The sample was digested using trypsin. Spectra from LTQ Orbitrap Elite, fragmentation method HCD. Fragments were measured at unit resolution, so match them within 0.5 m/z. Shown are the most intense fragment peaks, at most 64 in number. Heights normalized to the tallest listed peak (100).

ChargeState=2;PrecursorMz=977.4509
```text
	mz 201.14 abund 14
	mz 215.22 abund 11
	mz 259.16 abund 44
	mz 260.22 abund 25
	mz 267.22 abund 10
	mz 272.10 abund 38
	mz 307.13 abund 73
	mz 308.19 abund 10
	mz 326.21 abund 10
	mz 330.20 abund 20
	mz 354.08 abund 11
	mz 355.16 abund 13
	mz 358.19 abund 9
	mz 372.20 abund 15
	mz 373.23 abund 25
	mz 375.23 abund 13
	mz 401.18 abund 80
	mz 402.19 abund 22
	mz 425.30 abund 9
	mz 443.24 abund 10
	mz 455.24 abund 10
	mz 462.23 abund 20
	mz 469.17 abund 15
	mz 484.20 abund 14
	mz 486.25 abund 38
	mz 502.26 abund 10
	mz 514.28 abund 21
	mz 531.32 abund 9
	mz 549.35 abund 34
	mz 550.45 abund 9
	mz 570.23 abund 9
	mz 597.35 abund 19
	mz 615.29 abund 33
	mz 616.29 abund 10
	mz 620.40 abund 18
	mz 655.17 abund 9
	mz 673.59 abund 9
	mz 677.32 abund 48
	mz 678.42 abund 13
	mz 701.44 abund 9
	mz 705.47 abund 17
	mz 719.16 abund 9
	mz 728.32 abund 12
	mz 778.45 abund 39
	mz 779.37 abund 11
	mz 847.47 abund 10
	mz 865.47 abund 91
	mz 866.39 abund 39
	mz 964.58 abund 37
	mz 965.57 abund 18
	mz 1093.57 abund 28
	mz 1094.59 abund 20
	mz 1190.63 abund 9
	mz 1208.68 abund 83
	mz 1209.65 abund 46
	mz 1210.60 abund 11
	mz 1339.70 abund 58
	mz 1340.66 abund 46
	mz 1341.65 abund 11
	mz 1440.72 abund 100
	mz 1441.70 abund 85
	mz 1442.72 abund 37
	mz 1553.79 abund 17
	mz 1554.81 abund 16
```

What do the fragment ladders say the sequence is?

The neutral mass is 1952.887 Da for the 2+ precursor at m/z 977.4509.

With water plus a proton (19.018) as the starting point, the y ladder from the C-terminus reads:
y2 260.22: +241.20 = a gap, perhaps K/Q + L/I
y3 375.23: +115.01 = D
y4 462.23: +87.00 = S
y5 549.35: +87.12 = S
y6 620.40: +71.05 = A
y7 677.32: +56.92 = G
y8 778.45: +101.13 = T
y9 865.47: +87.02 = S
y10 964.58: +99.11 = V
y11 1093.57: +128.99 = E
y12 1208.68: +115.11 = D
y13 1339.70: +131.02 = M
y14 1440.72: +101.02 = T
y15 1553.79: +113.07 = L/I
Last y -> MH+ (whole peptide): 400.10 = a gap of unknown composition

Stepping through the b ions from the N-terminus, beginning from a proton (1.007):
b? 272.10: +271.09 = a gap, perhaps D + R
b? 401.18: +129.08 = E
b? 514.28: +113.10 = L/I
b? 615.29: +101.01 = T

These singly charged ions give only part of the sequence: [271.09 Da]ELTMDEVSTGASSD[241.20 Da]. L stands for leucine or isoleucine, which have the same mass.

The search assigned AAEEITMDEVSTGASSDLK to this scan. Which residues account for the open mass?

The gap of 271.09 is AAE, calculated 271.117.
The gap of 241.20 is LK, calculated 241.179.
The peptide's calculated mass is 1952.888 Da.

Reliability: 99%
Identified fragments: y2 (260.22); y3 (375.23); y4 (462.23); y5 (549.35); y6 (620.40); y7 (677.32); y8 (778.45); y9 (865.47); y10 (964.58); y11 (1093.57); y12 (1208.68); y13 (1339.70); y14 (1440.72); y15 (1553.79); b3 (272.10); b4 (401.18); b5 (514.28); b6 (615.29); y3-NH3 (358.19); y5-H2O (531.32); y9-H2O (847.47); y12-H2O (1190.63); b6-H2O (597.35); b7-H2O (728.32); a4 (373.23); a5 (486.25); b4 isotope (402.19); y5 isotope (550.45); b6 isotope (616.29); y7 isotope (678.42); y8 isotope (779.37); y9 isotope (866.39); y10 isotope (965.57); y11 isotope (1094.59); y12 isotope (1209.65); y13 isotope (1340.66); y14 isotope (1441.70); y15 isotope (1554.81)